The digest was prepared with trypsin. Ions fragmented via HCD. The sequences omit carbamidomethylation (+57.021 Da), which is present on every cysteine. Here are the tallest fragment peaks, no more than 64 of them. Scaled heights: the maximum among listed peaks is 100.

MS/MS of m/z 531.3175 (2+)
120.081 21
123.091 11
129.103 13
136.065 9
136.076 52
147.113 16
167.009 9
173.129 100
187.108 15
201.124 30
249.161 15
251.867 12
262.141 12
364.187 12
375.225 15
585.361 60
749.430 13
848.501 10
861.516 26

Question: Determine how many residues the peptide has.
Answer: Length: 9 residues.

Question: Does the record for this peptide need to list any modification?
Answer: The answer is no.

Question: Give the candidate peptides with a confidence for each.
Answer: SLYLPILDK
Probability: 99%

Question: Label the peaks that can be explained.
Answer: {"129.103": "y1-H2O", "136.076": "Y immonium", "147.113": "y1", "173.129": "a2", "201.124": "b2", "262.141": "y2", "364.187": "b3", "375.225": "y3", "585.361": "y5", "861.516": "y7"}

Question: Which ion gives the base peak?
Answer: Peak at m/z 173.129, assigned a2: the first 2 residues (SL), charge 1+, minus CO.